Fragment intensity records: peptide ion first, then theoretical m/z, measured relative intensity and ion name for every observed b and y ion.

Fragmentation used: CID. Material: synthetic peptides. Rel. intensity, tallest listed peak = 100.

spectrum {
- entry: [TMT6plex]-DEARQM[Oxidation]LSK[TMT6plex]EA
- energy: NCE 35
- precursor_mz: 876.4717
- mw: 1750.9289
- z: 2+
|m/z|I(rel)|Ion|
|---:|---:|---:|
|639.856|17|y9^2|
|663.387|17|y4|
|704.377|100|y10^2|
|831.948|50|b10^2|
}

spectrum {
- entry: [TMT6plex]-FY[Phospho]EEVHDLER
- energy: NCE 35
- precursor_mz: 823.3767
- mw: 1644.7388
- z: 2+
|m/z|I(rel)|Ion|
|---:|---:|---:|
|304.162|5|y2|
|377.239|30|b1|
|384.704|1|y6^2|
|417.246|73|y3|
|513.746|5|y8^2|
|532.273|25|y4|
|557.744|8|b6^2|
|615.258|34|b7^2|
|620.268|11|b2|
|635.261|4|y9^2|
|669.331|67|y5|
|671.800|15|b8^2|
|736.321|31|b9^2|
|749.311|35|b3|
|768.400|47|y6|
|878.353|54|b4|
|897.442|32|y7|
|977.422|59|b5|
|1026.485|11|y8|
|1114.481|32|b6|
|1229.508|100|b7|
|1269.515|46|y9|
|1342.592|9|b8|
|1471.634|32|b9|
}

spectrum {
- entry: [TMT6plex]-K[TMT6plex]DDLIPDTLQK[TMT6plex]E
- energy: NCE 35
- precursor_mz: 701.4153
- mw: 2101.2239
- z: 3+
|m/z|I(rel)|Ion|
|---:|---:|---:|
|351.731|14|b2^2|
|409.245|100|b3^2|
|465.787|40|b4^2|
|505.318|14|y2|
|522.329|72|b5^2|
|530.298|17|y7^2|
|570.855|5|b6^2|
|587.428|3|b1|
|628.369|31|b7^2|
|633.377|16|y3|
|643.382|2|y9^2|
|678.892|7|b8^2|
|735.434|8|b9^2|
|746.461|7|y4|
|799.464|4|b10^2|
|817.482|3|b3|
|847.509|26|y5|
|930.566|8|b4|
|962.536|5|y6|
|1043.650|35|b5|
|1059.588|69|y7|
|1172.672|2|y8|
|1285.756|8|y9|
|1400.783|2|y10|
}

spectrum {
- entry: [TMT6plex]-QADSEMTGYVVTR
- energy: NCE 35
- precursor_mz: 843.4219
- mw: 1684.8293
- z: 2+
|m/z|I(rel)|Ion|
|---:|---:|---:|
|276.167|1|y2|
|358.229|20|b1|
|375.235|2|y3|
|429.266|10|b2|
|474.303|4|y4|
|544.293|85|b3|
|631.325|6|b4|
|637.367|3|y5|
|694.388|8|y6|
|760.367|21|b5|
|795.436|8|y7|
|891.408|11|b6|
|926.476|22|y8|
|992.456|7|b7|
|1049.477|14|b8|
|1055.519|7|y9|
|1142.551|100|y10|
|1212.540|15|b9|
|1257.578|18|y11|
|1311.609|14|b10|
|1328.615|26|y12|
|1410.677|7|b11|
|1511.725|7|b12|
}

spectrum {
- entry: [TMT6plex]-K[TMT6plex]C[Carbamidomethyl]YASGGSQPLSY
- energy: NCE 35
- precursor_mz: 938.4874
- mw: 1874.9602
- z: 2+
|m/z|I(rel)|Ion|
|---:|---:|---:|
|479.250|13|y4|
|563.310|1|b6^2|
|587.428|4|b1|
|591.821|1|b7^2|
|607.309|1|y5|
|635.337|7|b8^2|
|699.366|100|b9^2|
|747.892|14|b10^2|
|804.434|67|b11^2|
|847.950|49|b12^2|
|895.416|2|y9|
|910.522|3|b3|
|981.559|7|b4|
|1068.591|5|b5|
|1125.613|3|b6|
|1182.634|4|b7|
|1269.666|6|b8|
|1397.725|37|b9|
}

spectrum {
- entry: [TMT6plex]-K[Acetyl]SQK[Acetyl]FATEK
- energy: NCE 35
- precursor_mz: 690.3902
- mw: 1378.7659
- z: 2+
|m/z|I(rel)|Ion|
|---:|---:|---:|
|276.155|22|y2|
|377.203|37|y3|
|383.211|2|y6^2|
|393.240|99|b4^2|
|400.276|29|b1|
|447.240|9|y7^2|
|448.240|35|y4|
|466.774|13|b5^2|
|487.308|14|b2|
|490.756|9|y8^2|
|502.292|27|b6^2|
|552.816|19|b7^2|
|595.309|28|y5|
|615.366|32|b3|
|617.337|23|b8^2|
|765.414|11|y6|
|785.472|100|b4|
|893.473|6|y7|
|932.540|70|b5|
|980.505|21|y8|
|1003.577|73|b6|
|1104.625|33|b7|
|1233.668|31|b8|
}

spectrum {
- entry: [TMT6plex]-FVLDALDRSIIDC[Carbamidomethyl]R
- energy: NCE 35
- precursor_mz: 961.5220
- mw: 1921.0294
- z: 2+
|m/z|I(rel)|Ion|
|---:|---:|---:|
|335.150|52|y2|
|377.239|4|b1|
|450.177|1|y3|
|460.243|1|y7^2|
|476.307|4|b2|
|563.261|1|y4|
|589.391|4|b3|
|609.817|8|y10^2|
|676.345|1|y5|
|704.418|53|b4|
|723.872|1|y12^2|
|763.377|7|y6|
|773.406|1|y13^2|
|775.455|4|b5|
|794.451|8|b12^2|
|874.466|5|b13^2|
|888.539|4|b6|
|919.478|33|y7|
|1003.566|45|b7|
|1159.667|3|b8|
|1218.626|21|y10|
|1359.783|1|b10|
|1472.867|3|b11|
|1587.894|100|b12|
|1747.925|2|b13|
}

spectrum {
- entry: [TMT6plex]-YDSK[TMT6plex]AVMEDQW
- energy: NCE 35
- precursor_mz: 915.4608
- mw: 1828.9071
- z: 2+
|m/z|I(rel)|Ion|
|---:|---:|---:|
|393.234|4|b1|
|508.260|46|b2|
|512.297|4|b5^2|
|561.832|8|b6^2|
|595.292|3|b3|
|627.352|7|b7^2|
|691.873|9|b8^2|
|708.266|2|y5|
|749.387|98|b9^2|
|807.334|3|y6|
|813.416|100|b10^2|
|878.371|8|y7|
|952.550|3|b4|
|1023.588|2|b5|
|1122.656|5|b6|
|1235.629|3|y8|
|1253.696|2|b7|
|1322.661|36|y9|
|1382.739|1|b8|
|1437.688|4|y10|
|1497.766|2|b9|
}

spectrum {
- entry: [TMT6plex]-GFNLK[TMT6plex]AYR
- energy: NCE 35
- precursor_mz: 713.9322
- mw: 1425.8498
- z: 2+
|m/z|I(rel)|Ion|
|---:|---:|---:|
|287.192|27|b1|
|338.182|6|y2|
|383.742|8|y4^2|
|409.219|10|y3|
|434.260|13|b2|
|440.284|1|y5^2|
|497.306|44|y6^2|
|509.826|38|b5^2|
|545.345|31|b6^2|
|548.303|30|b3|
|570.840|4|y7^2|
|626.876|100|b7^2|
|661.387|15|b4|
|766.477|20|y4|
|879.561|17|y5|
|993.604|22|y6|
|1018.645|13|b5|
|1089.682|16|b6|
|1140.673|12|y7|
|1252.745|75|b7|
}

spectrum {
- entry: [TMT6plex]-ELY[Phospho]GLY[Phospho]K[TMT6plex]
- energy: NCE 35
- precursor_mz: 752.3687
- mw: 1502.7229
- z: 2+
|m/z|I(rel)|Ion|
|---:|---:|---:|
|359.213|69|b1|
|376.276|36|y1|
|472.297|44|b2|
|573.266|5|y6^2|
|619.305|38|y2|
|715.327|83|b3|
|732.389|17|y3|
|772.348|16|b4|
|789.411|100|y4|
|885.432|34|b5|
|1032.441|47|y5|
|1128.462|26|b6|
|1145.525|53|y6|
}

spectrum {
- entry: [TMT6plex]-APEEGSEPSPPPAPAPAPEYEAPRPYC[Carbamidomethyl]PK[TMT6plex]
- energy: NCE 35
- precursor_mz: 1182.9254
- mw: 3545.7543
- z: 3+
|m/z|I(rel)|Ion|
|---:|---:|---:|
|473.328|3|y2|
|527.303|3|b3|
|573.818|2|y7^2|
|609.337|10|y8^2|
|656.345|5|b4|
|673.858|1|y9^2|
|713.367|3|b5|
|755.390|8|y10^2|
|800.399|5|b6|
|868.437|21|y12^2|
|893.475|3|y5|
|903.956|1|y13^2|
|929.441|32|b7|
|952.482|37|y14^2|
|988.001|3|y15^2|
|1026.494|3|b8|
|1036.527|27|y16^2|
|1072.046|3|y17^2|
|1113.526|34|b9|
|1120.572|17|y18^2|
|1146.629|5|y7|
|1169.099|8|y19^2|
|1210.579|2|b10|
|1217.666|100|y8|
|1261.141|4|y21^2|
|1307.632|2|b11|
|1309.667|38|y22^2|
|1327.650|4|b24^2|
|1346.709|1|y9|
|1374.189|2|y23^2|
|1417.705|1|y24^2|
|1446.215|11|y25^2|
|1457.708|3|b26^2|
|1475.722|18|b13|
|1509.772|3|y10|
|1510.737|6|y26^2|
|1537.724|3|b27^2|
|1572.774|1|b14|
|1623.784|21|y28^2|
|1643.811|9|b15|
|1735.868|9|y12|
|1806.905|1|y13|
|1811.901|4|b17|
|1903.957|10|y14|
|1974.995|2|y15|
}

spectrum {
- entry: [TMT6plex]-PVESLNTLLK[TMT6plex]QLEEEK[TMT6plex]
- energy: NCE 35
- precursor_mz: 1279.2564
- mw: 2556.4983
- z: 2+
|m/z|I(rel)|Ion|
|---:|---:|---:|
|376.276|17|y1|
|426.291|17|b2|
|505.318|32|y2|
|555.334|43|b3|
|634.361|29|y3|
|642.366|28|b4|
|737.948|12|y8^2|
|755.450|34|b5|
|763.404|39|y4|
|777.487|15|b10^2|
|841.516|18|b11^2|
|845.014|7|y10^2|
|869.493|41|b6|
|876.488|39|y5|
|898.058|26|b12^2|
|902.035|9|y11^2|
|958.577|8|y12^2|
|962.580|41|b13^2|
|970.541|47|b7|
|1002.093|54|y13^2|
|1004.546|44|y6|
|1027.101|31|b14^2|
|1066.614|24|y14^2|
|1083.625|63|b8|
|1091.622|83|b15^2|
|1116.149|8|y15^2|
|1196.709|86|b9|
|1361.804|100|y7|
|1474.888|69|y8|
|1553.967|71|b10|
|1587.972|46|y9|
|1682.025|49|b11|
|1689.020|42|y10|
|1795.109|36|b12|
|1803.063|46|y11|
|1916.147|19|y12|
|1924.152|49|b13|
}

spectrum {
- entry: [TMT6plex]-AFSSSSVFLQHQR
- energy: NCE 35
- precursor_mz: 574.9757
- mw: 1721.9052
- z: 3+
|m/z|I(rel)|Ion|
|---:|---:|---:|
|175.119|22|y1|
|220.622|8|y3^2|
|284.651|8|y4^2|
|301.207|14|b1|
|303.178|57|y2|
|341.193|17|y5^2|
|414.727|73|y6^2|
|440.236|98|y3|
|448.276|33|b2|
|464.262|14|y7^2|
|507.778|22|y8^2|
|535.308|21|b3|
|551.294|54|y9^2|
|568.295|92|y4|
|622.340|30|b4|
|638.326|8|y11^2|
|681.379|90|y5|
|709.372|22|b5|
|710.875|44|b11^2|
|711.860|10|y12^2|
|774.904|24|b12^2|
|796.404|63|b6|
|828.448|100|y6|
|895.472|83|b7|
|927.516|11|y7|
|1014.548|3|y8|
|1042.541|33|b8|
|1155.625|6|b9|
|1283.683|8|b10|
}